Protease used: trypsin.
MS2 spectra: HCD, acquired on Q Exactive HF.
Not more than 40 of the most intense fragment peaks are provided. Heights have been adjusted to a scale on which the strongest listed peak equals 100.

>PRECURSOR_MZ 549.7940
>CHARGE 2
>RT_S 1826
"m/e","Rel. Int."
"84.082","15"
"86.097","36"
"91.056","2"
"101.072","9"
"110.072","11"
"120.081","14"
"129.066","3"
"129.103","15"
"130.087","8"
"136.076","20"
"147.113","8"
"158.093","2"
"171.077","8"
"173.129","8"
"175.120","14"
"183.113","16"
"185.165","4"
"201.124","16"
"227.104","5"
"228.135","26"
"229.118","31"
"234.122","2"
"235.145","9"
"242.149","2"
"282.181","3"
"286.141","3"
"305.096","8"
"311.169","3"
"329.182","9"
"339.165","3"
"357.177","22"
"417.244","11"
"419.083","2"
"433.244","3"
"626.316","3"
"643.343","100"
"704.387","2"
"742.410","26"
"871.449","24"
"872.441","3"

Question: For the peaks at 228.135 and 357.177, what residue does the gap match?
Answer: A residue mass of 129.043, that of glutamate (E), matches the observed gap of 129.042.

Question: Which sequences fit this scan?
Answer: GAVEVPELER
Reliability: 99%

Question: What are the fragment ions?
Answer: 86.097 -> imm L/I, 101.072 -> a2, 129.066 -> b2, 158.093 -> y1-NH3, 175.120 -> y1, 201.124 -> internal VE-CO, 227.104 -> internal PE, 228.135 -> b3, 229.118 -> internal VE, 329.182 -> a4, 339.165 -> b4-H2O, 357.177 -> b4, 417.244 -> y3, 626.316 -> y5-NH3, 643.343 -> y5, 742.410 -> y6, 871.449 -> y7

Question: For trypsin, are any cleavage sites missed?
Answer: No missed sites.

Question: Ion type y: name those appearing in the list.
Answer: y1, y3, y5, y6 and y7.